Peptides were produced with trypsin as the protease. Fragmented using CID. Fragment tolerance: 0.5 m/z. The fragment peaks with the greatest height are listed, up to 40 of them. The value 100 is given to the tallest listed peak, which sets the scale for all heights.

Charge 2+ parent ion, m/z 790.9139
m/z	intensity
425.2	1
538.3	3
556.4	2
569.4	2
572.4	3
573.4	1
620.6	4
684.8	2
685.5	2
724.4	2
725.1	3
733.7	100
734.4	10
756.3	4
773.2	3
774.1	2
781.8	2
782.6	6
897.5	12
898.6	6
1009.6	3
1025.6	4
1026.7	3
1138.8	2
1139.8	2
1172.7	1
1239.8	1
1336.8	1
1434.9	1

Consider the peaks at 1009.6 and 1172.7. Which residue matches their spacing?
The peaks are 163.1 apart, matching tyrosine (Y) with residue mass 163.1.

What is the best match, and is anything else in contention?
DPETLKPVEYYVK
Est. probability: 0.99

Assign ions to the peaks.
538.3 is b5-H2O, 556.4 is b5, 572.4 is y4, 573.4 is y4 13C, 620.6 is y10²⁺, 724.4 is y12-H2O²⁺, 733.7 is y12²⁺, 897.5 is y7, 898.6 is y7 13C, 1009.6 is b9, 1025.6 is y8, 1026.7 is y8 13C, 1172.7 is b10

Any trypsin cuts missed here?
No missed cleavages.